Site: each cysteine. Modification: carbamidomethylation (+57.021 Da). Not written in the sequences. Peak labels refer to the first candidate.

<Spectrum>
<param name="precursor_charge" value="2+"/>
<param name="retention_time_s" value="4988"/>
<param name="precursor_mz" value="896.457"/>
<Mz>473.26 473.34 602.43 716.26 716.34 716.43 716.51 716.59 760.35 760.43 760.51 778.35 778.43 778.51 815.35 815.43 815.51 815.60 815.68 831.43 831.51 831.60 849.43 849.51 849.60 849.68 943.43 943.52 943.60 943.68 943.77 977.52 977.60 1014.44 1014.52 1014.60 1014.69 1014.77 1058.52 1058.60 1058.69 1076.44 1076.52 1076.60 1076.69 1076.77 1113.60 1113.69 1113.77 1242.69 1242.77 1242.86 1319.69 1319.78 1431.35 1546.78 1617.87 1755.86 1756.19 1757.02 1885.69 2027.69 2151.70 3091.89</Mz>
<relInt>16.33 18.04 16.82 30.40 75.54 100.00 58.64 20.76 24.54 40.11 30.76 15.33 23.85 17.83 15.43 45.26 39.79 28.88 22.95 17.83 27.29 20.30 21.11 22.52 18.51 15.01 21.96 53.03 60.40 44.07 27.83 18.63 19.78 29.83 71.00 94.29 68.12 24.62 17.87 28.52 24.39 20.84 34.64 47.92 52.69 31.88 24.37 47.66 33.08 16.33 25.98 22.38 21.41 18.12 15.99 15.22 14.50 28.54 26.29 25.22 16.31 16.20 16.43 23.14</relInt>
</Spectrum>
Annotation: y4 473.34 | y5 602.43 | y6 716.43 | b7-H2O 760.43 | b7 778.43 | y7 815.43 | b8-H2O 831.51 | b8 849.51 | y8 943.60 | b9 977.60 | y9 1014.60 | b10-H2O 1058.60 | b10 1076.69 | y10 1113.69 | y11 1242.77 | b12 1319.69 | b14 1546.78 | b15 1617.87
Call: GTIMFEVAQVNEQVAR
Match confidence: 99%
Chemical formula: C77H126N22O25S; Theoretical neutral mass: 1790.8985 Da; Share of listed intensity explained: 34%; Cleavages seen: 10 of 15; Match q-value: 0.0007; Neutral mass: 1790.899 Da

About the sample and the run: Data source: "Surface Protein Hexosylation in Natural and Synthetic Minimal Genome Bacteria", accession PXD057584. The study covers Mycoplasmoides genitalium G37 and Mycoplasma mycoides subsp. capri str. GM12. Sample details: strain: JCVI-Syn3A; material: membrane-enriched cell fraction; genotype: synthetic minimal genome; medium: SP4 medium with 3 mg/mL maltose; time: stationary phase; extract: trypsin/Lys-C digest, C18 cleanup. Digest: trypsin. The mass spectrometer used for acquisition was LTQ Orbitrap Velos Pro. Fragment m/z values are accurate only to about 0.5.